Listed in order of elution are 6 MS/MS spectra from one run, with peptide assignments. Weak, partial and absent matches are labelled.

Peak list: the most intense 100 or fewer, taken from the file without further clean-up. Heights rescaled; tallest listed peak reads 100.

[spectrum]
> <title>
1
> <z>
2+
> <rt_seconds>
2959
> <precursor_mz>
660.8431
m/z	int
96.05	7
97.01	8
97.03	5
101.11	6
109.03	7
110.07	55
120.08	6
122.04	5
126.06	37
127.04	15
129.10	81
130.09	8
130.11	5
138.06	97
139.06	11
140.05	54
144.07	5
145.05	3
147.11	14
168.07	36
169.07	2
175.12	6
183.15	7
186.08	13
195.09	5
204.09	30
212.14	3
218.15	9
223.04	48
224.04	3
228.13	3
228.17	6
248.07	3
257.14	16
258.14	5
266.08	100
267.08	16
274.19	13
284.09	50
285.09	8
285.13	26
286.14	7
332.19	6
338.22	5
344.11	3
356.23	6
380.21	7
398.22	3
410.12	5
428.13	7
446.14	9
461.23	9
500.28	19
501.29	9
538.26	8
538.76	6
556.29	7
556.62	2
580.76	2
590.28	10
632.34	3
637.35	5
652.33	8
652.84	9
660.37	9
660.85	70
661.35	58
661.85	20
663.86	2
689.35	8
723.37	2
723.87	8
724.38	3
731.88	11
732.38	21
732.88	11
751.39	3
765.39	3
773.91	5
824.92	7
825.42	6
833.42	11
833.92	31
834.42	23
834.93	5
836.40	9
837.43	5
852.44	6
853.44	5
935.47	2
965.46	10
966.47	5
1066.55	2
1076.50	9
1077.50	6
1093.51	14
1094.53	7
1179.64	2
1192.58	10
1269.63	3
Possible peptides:
- KVQEFVEENAK, probability 0.90
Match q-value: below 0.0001; Source protein: phosphoenolpyruvate carboxykinase (GTP) (NEMVEDRAFT_v1g166166, A7S416); Taxon: Nematostella vectensis
Fragment assignments:
y1	147.11
y2	218.15
y3	332.19
y4	461.23
y5	590.28
y6	689.35
y7	836.40
y8	965.46
y9	1093.51
y10	1192.58
b2	228.17
b3	356.23
b5	632.34
y1-H2O	129.10
y1-NH3	130.09
y9-NH3	1076.50
y9-H2O(2+)	538.26
b3-H2O	338.22
a1	101.11
p-NH3(2+)	652.33
p(2+)	660.85
F immonium	120.08
y1-H2O M+1	130.11
y9-H2O(2+) M+1	538.76
p-NH3(2+) M+1	652.84
p(2+) M+1	661.35
p(2+) M+2	661.85
y9-NH3 M+1	1077.50

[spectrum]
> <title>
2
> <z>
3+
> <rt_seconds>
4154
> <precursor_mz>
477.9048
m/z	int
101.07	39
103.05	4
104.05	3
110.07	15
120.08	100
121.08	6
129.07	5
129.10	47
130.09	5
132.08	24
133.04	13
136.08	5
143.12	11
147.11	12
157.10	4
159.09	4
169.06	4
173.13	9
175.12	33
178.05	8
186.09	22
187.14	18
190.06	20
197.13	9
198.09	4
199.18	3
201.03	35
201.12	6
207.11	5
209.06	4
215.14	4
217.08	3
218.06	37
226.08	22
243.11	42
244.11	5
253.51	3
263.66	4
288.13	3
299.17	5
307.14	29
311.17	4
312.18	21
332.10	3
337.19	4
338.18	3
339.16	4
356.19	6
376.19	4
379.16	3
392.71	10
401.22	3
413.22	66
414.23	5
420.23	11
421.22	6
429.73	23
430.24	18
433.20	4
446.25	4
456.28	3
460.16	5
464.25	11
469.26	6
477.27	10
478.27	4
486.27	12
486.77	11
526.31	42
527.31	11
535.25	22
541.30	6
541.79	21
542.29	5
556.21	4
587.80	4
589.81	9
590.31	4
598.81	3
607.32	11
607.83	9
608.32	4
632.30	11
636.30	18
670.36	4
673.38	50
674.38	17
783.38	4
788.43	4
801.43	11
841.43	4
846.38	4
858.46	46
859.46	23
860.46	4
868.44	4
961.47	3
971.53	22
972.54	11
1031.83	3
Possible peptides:
- KTSFANFTDIC(cam)K, probability 0.98
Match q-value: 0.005; Source protein: Eukaryotic translation initiation factor 2 subunit 2 (NEMVEDRAFT_v1g229337, A7S3Z5); Taxon: Nematostella vectensis
Fragment assignments:
y1	147.11
y2	307.14
y3	420.23
y4	535.25
y5	636.30
b4	464.25
y1-H2O	129.10
y1-NH3	130.09
b3-H2O	299.17
b6-NH3	632.30
F immonium	120.08
C(cam) immonium	133.04
F immonium M+1	121.08
Another precursor seems to contribute: GC(cam)NQLGQFLTHR, charge 3, m/z 477.57; its peaks: y1 175.12, b2 218.06, y2 312.18, b3 332.10, y3 413.22, b4 460.16, y4 526.31, y5 673.38, y6 801.43, y7 858.46

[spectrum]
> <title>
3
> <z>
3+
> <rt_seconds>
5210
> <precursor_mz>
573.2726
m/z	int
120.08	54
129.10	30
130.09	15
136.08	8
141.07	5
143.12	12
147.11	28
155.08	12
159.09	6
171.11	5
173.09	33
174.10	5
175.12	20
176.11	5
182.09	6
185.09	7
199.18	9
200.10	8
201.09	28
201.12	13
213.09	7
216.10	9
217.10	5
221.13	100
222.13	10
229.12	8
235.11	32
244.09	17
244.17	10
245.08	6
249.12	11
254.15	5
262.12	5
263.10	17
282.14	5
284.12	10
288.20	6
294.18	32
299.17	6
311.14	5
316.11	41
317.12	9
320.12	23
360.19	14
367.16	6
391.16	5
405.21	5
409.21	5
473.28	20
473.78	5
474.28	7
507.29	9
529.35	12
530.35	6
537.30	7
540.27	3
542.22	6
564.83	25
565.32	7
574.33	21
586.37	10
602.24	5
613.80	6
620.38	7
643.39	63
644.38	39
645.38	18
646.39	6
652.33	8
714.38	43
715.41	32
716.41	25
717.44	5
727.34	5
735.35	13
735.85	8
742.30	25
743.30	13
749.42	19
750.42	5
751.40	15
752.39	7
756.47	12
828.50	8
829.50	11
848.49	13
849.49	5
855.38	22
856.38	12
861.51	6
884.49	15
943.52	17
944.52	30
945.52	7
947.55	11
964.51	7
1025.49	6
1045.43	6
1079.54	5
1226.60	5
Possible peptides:
- TFNEFDNVVDKDFK, probability 0.99
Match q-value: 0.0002; Source protein: Prominin-like protein (NEMVEDRAFT_v1g209704, A7SBH1); Taxon: Nematostella vectensis
Fragment assignments:
y1	147.11
y2	294.18
y3	409.21
y4	537.30
y5	652.33
y6	751.40
y8	964.51
y9	1079.54
y9(2+)	540.27
y10	1226.60
y10(2+)	613.80
y12(2+)	735.35
b2	249.12
y1-H2O	129.10
y1-NH3	130.09
a2	221.13
F immonium	120.08
a2 M+1	222.13
y12(2+) M+1	735.85

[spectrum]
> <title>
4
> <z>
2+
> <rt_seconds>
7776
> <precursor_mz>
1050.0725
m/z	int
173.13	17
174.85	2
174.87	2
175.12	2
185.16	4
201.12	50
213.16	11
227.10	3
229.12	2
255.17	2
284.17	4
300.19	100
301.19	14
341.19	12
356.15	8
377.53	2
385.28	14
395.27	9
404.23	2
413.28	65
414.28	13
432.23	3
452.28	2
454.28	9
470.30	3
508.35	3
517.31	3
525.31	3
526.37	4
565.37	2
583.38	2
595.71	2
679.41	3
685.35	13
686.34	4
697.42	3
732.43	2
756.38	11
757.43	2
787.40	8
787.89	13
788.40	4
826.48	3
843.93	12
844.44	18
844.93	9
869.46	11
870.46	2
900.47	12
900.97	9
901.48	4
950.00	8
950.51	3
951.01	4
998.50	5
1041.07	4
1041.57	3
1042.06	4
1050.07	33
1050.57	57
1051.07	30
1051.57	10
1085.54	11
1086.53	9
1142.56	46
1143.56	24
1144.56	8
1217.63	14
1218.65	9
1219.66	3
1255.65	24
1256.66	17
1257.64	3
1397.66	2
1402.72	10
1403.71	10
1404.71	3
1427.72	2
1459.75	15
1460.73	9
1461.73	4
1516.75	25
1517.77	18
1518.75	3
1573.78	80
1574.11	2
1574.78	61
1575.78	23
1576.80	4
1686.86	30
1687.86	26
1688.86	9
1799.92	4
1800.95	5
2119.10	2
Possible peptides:
- SIVIIGGGFLGSELAC(cam)ALGHK, probability 0.99
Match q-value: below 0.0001; Source protein: Apoptosis-inducing factor 1, mitochondrial (NEMVEDRAFT_v1g79630, A7RFR9); Taxon: Nematostella vectensis
Fragment assignments:
y2	284.17
y3	341.19
y4	454.28
y5	525.31
y6	685.35
y7	756.38
y8	869.46
y9	998.50
y10	1085.54
y11	1142.56
y12	1255.65
y13	1402.72
y14	1459.75
y15	1516.75
y16	1573.78
y16(2+)	787.40
y17	1686.86
y17(2+)	843.93
y18	1799.92
y18(2+)	900.47
y19(2+)	950.00
b2	201.12
b3	300.19
b4	413.28
b5	526.37
b6	583.38
b8	697.42
b4-H2O	395.27
b5-H2O	508.35
b6-H2O	565.37
b8-H2O	679.41
b9-H2O	826.48
a2	173.13
a4	385.28
p-H2O(2+)	1041.07
p(2+)	1050.07
int IV-CO	185.16
int IV	213.16
b3 M+1	301.19
b4 M+1	414.28
y16(2+) M+1	787.89
y16(2+) M+2	788.40
y17(2+) M+1	844.44
y17(2+) M+2	844.93
y18(2+) M+1	900.97
y18(2+) M+2	901.48
y19(2+) M+1	950.51
y19(2+) M+2	951.01
p-H2O(2+) M+1	1041.57
p-H2O(2+) M+2	1042.06
p(2+) M+1	1050.57
p(2+) M+2	1051.07
p(2+) M+3	1051.57
y10 M+1	1086.53
y11 M+1	1143.56
y11 M+2	1144.56
y12 M+1	1256.66
y13 M+1	1403.71
y13 M+2	1404.71
y15 M+1	1517.77
y16 M+1	1574.78
y16 M+2	1575.78
y17 M+1	1687.86
y17 M+2	1688.86

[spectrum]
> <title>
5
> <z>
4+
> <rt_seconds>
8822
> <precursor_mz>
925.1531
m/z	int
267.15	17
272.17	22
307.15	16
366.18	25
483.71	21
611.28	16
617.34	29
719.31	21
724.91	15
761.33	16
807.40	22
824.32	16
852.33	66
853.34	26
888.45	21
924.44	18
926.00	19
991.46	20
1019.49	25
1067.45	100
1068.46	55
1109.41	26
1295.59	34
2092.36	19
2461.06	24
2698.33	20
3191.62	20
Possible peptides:
- FPFC(cam)DANPC(cam)PMDQFEAYVNTIIPHNPAEDC(cam)K, probability 0.60
- something else, probability 0.40
Fragment assignments:
y2	307.15
y6	719.31
y9	1067.45
b7	852.33
b9	1109.41
b7 M+1	853.34
y9 M+1	1068.46

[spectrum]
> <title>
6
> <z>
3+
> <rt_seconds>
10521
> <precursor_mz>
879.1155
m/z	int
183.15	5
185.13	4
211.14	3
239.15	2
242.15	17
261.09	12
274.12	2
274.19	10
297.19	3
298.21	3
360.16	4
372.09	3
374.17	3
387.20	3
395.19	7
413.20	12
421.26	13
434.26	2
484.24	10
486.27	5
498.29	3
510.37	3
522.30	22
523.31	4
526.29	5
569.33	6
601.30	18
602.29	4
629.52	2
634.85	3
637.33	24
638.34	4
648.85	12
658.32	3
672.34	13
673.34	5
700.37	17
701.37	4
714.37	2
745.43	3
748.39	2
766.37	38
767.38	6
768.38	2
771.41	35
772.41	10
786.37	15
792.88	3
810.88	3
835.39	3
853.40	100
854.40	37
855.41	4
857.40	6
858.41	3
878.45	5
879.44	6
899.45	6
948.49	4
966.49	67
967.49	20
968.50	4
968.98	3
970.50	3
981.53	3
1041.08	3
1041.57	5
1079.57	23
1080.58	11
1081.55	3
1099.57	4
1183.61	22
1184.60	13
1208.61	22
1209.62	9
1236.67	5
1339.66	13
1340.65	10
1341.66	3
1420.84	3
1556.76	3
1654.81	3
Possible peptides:
- VAAMLDVAPLSDIMEILSEDTFVR, probability 0.99
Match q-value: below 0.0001; Source protein: Electron transfer flavoprotein subunit alpha (NEMVEDRAFT_v1g181047, A7RR94); Taxon: Nematostella vectensis
Fragment assignments:
y2	274.19
y3	421.26
y4	522.30
y5	637.33
y6	766.37
y7	853.40
y8	966.49
y9	1079.57
y10	1208.61
y11	1339.66
y14	1654.81
b3	242.15
b5	486.27
b6	601.30
b7	700.37
b8	771.41
b10	981.53
b12	1183.61
b15	1556.76
y7-H2O	835.39
y8-H2O	948.49
int PL-CO	183.15
int PL	211.14
int ME	261.09
int AAM	274.12
int MLD	360.16
int IME	374.17
int AAML	387.20
int PLSD	413.20
int PLSDI	526.29
y4 M+1	523.31
y5 M+1	638.34
b7 M+1	701.37
y6 M+1	767.38
y6 M+2	768.38
b8 M+1	772.41
y7 M+1	854.40
y7 M+2	855.41
y8 M+1	967.49
y8 M+2	968.50
y9 M+1	1080.58
y10 M+1	1209.62
y11 M+1	1340.65
y11 M+2	1341.66

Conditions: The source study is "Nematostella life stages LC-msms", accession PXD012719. The sample originates from Nematostella vectensis. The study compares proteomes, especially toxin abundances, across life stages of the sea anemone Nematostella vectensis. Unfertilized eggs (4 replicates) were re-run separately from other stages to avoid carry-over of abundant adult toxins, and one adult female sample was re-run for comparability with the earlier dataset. Proteolytic enzyme: trypsin. The spectra come from Q Exactive, and fragmentation was by HCD.